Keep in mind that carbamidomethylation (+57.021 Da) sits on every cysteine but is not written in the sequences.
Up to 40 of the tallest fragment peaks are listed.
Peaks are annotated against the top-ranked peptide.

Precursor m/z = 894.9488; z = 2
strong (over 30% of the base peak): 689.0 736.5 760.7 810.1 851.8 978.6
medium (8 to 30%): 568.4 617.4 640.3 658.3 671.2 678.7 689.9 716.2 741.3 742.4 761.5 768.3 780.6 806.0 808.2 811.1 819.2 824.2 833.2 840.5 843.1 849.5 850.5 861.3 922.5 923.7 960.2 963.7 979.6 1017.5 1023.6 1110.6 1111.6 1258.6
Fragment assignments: 736.5 [y6]; 760.7 [y13^2]; 810.1 [y14^2]; 849.5 [b8-18]; 850.5 [b8-18+i]; 851.8 [y7]; 922.5 [y8]; 1023.6 [y9]; 1110.6 [y10]
Best hit: AVVFDFSTADAQAYKR
Reliability: 0.99
PTMs: none; Molecular formula: C81H121N21O25; Mass error: -0.7 ppm; Intensity explained: 28%; Bonds covered: 7 of 15; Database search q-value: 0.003; Order not fixed by the main ion series: A1-V2, F4-F6, A11-R16

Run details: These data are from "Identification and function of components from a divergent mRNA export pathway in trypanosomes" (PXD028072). The material is from Trypanosoma cruzi Dm28c. Recorded for this sample: strain: Dm28c; genotype: wild type. The proteins underwent trypsin digestion. Instrument = LTQ Orbitrap XL ETD. Fragments were measured at unit resolution, so match them within 0.5 m/z.